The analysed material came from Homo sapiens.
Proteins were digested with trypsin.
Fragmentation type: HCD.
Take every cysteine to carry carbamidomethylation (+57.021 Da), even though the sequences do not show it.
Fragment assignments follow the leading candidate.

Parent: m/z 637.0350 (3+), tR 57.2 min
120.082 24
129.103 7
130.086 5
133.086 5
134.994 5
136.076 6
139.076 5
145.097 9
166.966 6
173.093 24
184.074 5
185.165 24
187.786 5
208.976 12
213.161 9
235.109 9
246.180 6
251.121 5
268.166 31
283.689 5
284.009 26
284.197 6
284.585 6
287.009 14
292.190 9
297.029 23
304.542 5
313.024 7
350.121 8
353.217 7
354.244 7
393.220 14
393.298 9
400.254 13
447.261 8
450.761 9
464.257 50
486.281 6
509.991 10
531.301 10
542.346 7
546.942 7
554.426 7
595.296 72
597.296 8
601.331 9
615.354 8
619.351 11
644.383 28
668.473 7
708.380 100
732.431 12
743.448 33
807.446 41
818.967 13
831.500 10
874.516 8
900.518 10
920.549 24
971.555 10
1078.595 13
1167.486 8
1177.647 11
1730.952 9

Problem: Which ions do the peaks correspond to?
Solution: 246.180 is y2 +VK, 393.220 is y3 +M[+15.9949], 464.257 is y4 +A, 595.296 is y5 +M, 708.380 is y6 +L, 807.446 is y7 +V, 920.549 is y8 +L, 1078.595 is y10 +SA, 1177.647 is y11 +V, 173.093 is b2 +AT, 619.351 is b6, 732.431 is b7 +L, 831.500 is b8 +V, 129.103 is y1-H2O, 130.086 is y1-NH3, 400.254 is y4-CH4SO, 644.383 is y6-CH4SO, 743.448 is y7-CH4SO, 531.301 is y10-NH3++, 268.166 is b3-H2O, 601.331 is b6-H2O, 900.518 is b9-H2O, 971.555 is b10-H2O, 145.097 is a2, 185.165 is int VL-CO, 213.161 is int VL, 235.109 is int YA, 284.197 is int AVL, 350.121 is int MAM[+15.9949], 447.261 is int LYAV, 136.076 is imm Y

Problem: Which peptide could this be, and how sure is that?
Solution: ATLYAVLVSALVLMAM[+15.9949]VK
P(correct): 0.99

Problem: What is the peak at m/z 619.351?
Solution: That's b6 at m/z 619.351, in other words the first 6 residues (ATLYAV), charge 1+.

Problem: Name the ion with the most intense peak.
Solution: m/z 708.380 corresponds to y6, i.e. the last 6 residues (LMAMVK), charge 1+.

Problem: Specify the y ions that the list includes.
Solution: y2, y3, y4, y5, y6, y7, y8, y10 and y11.

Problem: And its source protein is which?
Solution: M1-specific T cell receptor beta chain (TRB, P0DSE2), residues 287 to 304 (other genes whose proteins hold it: 2).